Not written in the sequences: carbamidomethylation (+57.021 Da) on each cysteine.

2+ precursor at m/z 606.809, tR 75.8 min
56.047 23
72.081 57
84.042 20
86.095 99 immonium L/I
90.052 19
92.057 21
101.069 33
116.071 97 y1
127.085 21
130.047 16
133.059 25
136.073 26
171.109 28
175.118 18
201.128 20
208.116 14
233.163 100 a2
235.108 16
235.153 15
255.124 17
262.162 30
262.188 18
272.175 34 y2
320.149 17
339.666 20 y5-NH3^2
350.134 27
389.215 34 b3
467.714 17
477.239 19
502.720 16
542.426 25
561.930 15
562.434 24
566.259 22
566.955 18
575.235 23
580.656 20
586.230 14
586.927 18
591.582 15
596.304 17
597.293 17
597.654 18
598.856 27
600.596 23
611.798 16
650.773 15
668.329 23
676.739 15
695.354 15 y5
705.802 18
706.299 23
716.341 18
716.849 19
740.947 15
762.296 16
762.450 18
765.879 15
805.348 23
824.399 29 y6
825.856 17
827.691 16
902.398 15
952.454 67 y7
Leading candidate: FIQEFEFRP (confidence 98%)
PTMs: none | Formula: C59H81N13O15 | Intensity explained: 31% | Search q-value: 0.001 | Protein match: SpoOM family protein (HFX_5285, I3RA56) | Position in protein: 166-174 | Taxon: Haloferax mediterranei | Residues the ladder does not order: F1-I2, F5-F7

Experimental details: Material from Haloferax mediterranei ATCC 33500 was analysed. Sample details: strain: R-4 (ATCC 33500); material: membrane fraction (detergent micelles); genotype: wild type; treatment: anaerobic with 50 mM nitrate (denitrifying); time: 6 days anaerobic incubation; medium: 20% salt water with 0.5% yeast extract; extract: Triton X-100 solubilised membrane proteins; method: reversed-phase peptide LC, positive ESI QTOF, Auto MS/MS. Cleavage enzyme: trypsin. Spectra were acquired by CID fragmentation.